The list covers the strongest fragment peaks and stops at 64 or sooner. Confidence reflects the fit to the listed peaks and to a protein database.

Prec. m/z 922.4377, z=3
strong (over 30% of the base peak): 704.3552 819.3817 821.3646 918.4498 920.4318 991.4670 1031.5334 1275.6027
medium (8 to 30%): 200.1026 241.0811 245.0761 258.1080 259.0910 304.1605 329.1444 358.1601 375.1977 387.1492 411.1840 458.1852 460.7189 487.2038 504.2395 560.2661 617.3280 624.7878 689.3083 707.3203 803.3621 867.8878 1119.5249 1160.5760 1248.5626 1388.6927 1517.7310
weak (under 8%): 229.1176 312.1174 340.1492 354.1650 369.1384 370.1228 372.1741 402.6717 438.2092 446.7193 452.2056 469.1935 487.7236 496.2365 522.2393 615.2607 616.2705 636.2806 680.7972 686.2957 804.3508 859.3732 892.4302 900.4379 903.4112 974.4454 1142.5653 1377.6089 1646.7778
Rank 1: AGAHGQNANVAQEELDEIVDSIEAER
Reliability: 0.99
Chemical formula: C113H181N35O46
Theoretical neutral mass: 2764.2900 Da
Explained intensity: 96%
Cleavages seen: 20 of 25
Source protein: Major facilitator superfamily (MFS) profile domain-containing protein (TRIADDRAFT_64243, B3S799)
Residues: 242-267
Order not shown by the fragments: A1-A3, H4-Q6, E25-R26
Annotated peaks: 304.16 = y2, 375.20 = y3, 504.24 = y4, 617.33 = y5, 704.36 = y6, 819.38 = y7, 918.45 = y8, 1031.53 = y9, 1160.58 = y10, 1275.60 = y11, 1388.69 = y12, 1517.73 = y13, 1646.78 = y14, 200.10 = b3, 522.24 = b6, 636.28 = b7, 707.32 = b8, 354.17 = b8++, 821.36 = b9, 411.18 = b9++, 920.43 = b10, 460.72 = b10++, 991.47 = b11, 496.24 = b11++, 1119.52 = b12, 560.27 = b12++, 1248.56 = b13, 624.79 = b13++, 1377.61 = b14, 689.31 = b14++, 803.36 = b16++, 867.89 = b17++, 900.44 = y8-H2O, 1142.57 = y10-H2O, 402.67 = b9-NH3++, 903.41 = b10-NH3, 452.21 = b10-NH3++, 974.45 = b11-NH3, 487.72 = b11-NH3++, 616.27 = b13-NH3++, 680.80 = b14-NH3++, 859.37 = b17-NH3++, 892.43 = a10, 229.12 = internal-LD, 241.08 = internal-EE-H2O, 245.08 = internal-DE, 258.11 = internal-QE, 259.09 = internal-EE, 329.14 = internal-AQE, 340.15 = internal-ELD-H2O, 358.16 = internal-ELD, 369.14 = internal-QEE-H2O, 372.17 = internal-EEL, 387.15 = internal-QEE, 458.19 = internal-AQEE, 487.20 = internal-EELD

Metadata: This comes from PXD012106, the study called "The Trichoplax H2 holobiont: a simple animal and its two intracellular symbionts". The sample was prepared from Trichoplax sp. H2. Sample conditions: material: whole animals. The digest was prepared with trypsin. The instrument was Q Exactive, and the fragmentation method was HCD.